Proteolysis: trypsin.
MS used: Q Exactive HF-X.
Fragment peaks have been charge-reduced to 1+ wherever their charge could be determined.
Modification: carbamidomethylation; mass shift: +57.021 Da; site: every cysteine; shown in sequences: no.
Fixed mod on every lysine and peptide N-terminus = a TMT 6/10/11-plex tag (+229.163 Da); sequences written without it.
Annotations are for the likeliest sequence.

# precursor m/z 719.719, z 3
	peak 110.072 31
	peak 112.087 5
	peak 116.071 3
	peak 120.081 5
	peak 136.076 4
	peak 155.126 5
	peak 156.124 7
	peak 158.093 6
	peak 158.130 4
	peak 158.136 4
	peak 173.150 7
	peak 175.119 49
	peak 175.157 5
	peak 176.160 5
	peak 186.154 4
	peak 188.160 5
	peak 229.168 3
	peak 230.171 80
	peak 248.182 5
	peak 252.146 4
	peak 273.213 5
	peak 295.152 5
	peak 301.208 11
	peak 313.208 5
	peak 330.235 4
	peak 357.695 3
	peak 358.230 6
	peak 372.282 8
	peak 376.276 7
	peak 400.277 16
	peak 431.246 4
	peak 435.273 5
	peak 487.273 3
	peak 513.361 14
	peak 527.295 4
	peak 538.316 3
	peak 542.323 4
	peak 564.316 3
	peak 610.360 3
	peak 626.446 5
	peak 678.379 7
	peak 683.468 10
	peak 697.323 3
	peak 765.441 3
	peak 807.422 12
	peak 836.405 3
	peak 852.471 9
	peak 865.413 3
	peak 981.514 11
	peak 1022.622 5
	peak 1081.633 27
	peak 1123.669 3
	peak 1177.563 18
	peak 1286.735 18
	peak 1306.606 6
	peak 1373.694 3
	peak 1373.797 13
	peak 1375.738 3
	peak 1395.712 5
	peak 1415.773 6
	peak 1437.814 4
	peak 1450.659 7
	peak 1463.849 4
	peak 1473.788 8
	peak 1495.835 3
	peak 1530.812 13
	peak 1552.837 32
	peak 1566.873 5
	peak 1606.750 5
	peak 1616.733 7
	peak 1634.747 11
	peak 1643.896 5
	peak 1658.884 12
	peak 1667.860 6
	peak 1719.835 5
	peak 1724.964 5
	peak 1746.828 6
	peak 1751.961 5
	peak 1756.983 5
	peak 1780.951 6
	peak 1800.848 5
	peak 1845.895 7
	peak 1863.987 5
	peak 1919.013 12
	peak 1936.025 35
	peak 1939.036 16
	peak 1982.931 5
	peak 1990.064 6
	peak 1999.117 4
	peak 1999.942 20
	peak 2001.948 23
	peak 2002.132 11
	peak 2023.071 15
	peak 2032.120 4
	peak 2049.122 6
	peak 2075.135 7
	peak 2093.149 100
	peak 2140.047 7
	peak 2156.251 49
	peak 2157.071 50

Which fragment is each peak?
175.119 (y1 +R), 435.273 (y3 +IF), 564.316 (y4 +E), 1022.622 (y6 +TK), 1123.669 (y7 +T), 1286.735 (y8 +Y), 1415.773 (y9 +E), 1552.837 (y10 +H), 1667.860 (y11 +D), 1780.951 (y12 +L), 158.093 (y1-17), 678.379 (b4-64), 807.422 (b5-64), 1658.884 (b10-64), 110.072 (immonium H), 112.087 (immonium R-17), 120.081 (immonium F), 136.076 (immonium Y), 230.171 (intact tag)

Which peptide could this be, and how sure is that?
M[+15.9949]LDHEYTTKEIFR
P(correct): 99%

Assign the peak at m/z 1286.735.
At m/z 1286.735: y8, corresponding to the last 8 residues (YTTKEIFR), charge 1+.

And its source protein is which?
DNA topoisomerase 1 (TOP1, P11387), residues 263 to 275.

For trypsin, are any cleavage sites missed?
1 left uncut: after K9.